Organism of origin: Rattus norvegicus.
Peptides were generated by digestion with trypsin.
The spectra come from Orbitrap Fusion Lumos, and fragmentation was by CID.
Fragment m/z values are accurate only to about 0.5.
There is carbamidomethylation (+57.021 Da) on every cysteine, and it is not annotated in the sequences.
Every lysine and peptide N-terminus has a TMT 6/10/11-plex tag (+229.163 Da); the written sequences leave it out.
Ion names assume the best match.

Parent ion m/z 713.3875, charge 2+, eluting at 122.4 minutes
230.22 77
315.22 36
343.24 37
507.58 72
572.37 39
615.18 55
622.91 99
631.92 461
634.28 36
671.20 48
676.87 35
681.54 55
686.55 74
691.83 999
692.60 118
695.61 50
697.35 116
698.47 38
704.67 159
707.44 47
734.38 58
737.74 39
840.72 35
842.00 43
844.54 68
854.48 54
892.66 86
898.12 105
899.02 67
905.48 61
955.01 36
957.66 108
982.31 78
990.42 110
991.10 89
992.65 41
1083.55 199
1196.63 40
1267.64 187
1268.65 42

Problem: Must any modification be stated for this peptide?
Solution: No, none to report.

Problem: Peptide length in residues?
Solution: 10 residues.

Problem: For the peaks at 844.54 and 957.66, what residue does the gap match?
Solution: Difference 113.12, in line with leucine or isoleucine (L/I) (residue mass 113.08).

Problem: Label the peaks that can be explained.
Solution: y7 = 854.48, y9 +TQ = 1083.55, b1 +I = 343.24, b3 +TQ = 572.37, b6 +SNA = 844.54, b7 +I = 957.66, b9^2 +MR = 622.91, a1 = 315.22, prec-H2O^2 = 704.67

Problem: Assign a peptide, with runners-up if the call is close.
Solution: ITQSNAIMRY (0.99)

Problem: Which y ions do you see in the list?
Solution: y7 and y9.

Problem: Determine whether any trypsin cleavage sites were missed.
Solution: The missed-cleavage count is 1, with no cut after R9.